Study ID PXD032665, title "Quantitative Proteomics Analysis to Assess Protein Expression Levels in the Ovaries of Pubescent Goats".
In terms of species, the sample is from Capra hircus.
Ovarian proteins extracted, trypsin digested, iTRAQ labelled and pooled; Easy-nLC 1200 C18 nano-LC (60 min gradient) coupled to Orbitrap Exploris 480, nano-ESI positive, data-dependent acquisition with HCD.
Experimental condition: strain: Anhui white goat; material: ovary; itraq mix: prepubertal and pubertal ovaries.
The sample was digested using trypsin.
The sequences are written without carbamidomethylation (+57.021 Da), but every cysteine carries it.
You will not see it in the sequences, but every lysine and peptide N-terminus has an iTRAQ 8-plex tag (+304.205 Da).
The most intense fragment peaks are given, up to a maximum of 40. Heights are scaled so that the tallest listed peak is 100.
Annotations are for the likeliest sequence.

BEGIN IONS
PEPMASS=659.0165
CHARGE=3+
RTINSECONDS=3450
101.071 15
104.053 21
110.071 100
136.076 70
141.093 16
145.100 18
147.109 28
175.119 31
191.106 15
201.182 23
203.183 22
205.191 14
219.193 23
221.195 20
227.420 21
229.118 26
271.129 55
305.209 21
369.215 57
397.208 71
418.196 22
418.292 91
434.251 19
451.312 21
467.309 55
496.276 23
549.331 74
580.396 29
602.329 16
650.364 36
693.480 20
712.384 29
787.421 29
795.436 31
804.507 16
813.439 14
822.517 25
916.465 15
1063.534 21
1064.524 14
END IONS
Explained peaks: 110.071 (imm. H), 418.292 (b1), 549.331 (b2), 136.076 (imm. Y), 650.364 (y5), 795.436 (b4-18), 175.119 (y1), 787.421 (y6), 104.053 (imm. M), 1063.534 (y8), 101.071 (imm. Q), 916.465 (y7), 813.439 (b4)
Candidate: IMYTVFEHTFQVR
Assignment confidence: 99%
Next best: nothing close
Formula: C85[13C]7H139N22[15N]O23S; Error: -3.2 ppm; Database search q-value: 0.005